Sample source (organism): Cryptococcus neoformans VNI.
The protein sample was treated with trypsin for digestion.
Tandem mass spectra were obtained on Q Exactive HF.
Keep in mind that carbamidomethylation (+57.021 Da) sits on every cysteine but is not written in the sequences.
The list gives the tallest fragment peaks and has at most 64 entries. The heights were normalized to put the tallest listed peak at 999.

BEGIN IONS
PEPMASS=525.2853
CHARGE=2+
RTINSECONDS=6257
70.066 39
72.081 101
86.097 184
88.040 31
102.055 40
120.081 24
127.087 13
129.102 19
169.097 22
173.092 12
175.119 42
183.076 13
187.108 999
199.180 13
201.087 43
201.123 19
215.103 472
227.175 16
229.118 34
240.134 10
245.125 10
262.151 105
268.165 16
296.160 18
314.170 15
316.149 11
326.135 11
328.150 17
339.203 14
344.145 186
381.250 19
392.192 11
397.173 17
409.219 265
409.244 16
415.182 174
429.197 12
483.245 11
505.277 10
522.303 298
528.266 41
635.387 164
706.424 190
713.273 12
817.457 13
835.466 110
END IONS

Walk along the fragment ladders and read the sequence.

The precursor's neutral mass is 1048.556 Da, given m/z 525.2853 and charge 2+.

y series, read from the C-terminus, beginning at water plus a proton (19.018):
y1 175.119: +156.101 = R
y2 262.151: +87.032 = S
y3 409.219: +147.068 = F
y4 522.303: +113.084 = L/I
y5 635.387: +113.084 = L/I
y6 706.424: +71.037 = A
y7 835.466: +129.042 = E
From the last y ion to the intact peptide (MH+): 214.10 = possibly D + V

We read the b series from the N-terminus, starting from a proton (1.007):
b2 215.103: +214.096 = possibly D + V
b3 344.145: +129.042 = E
b4 415.182: +71.037 = A
b5 528.266: +113.084 = L/I

From these steps alone: [214.096]EALLFSR. Read L as L or I.

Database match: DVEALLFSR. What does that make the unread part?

Gap 214.096 -> DV (214.095)
The peptide's calculated mass is 1048.555 Da.

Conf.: 99%
What each peak is: 72.081 Imm-V, 86.097 Imm-L/I, 88.040 a1+, 102.055 Imm-E, 120.081 Imm-F, 173.092 internal EA-CO, 175.119 y1+, 183.076 internal EA-H2O, 187.108 a2+, 199.180 internal LL-CO, 201.087 internal EA, 201.123 internal VE-CO, 215.103 b2+, 227.175 internal LL, 229.118 internal VE, 245.125 y2-NH3+, 262.151 y2+, 296.160 internal EAL-H2O, 314.170 internal EAL, 316.149 a3+, 326.135 b3-H2O+, 344.145 b3+, 392.192 y3-NH3+, 397.173 b4-H2O+, 409.219 y3+, 415.182 b4+, 505.277 y4-NH3+, 522.303 y4+, 528.266 b5+, 635.387 y5+, 706.424 y6+, 817.457 y7-H2O+, 835.466 y7+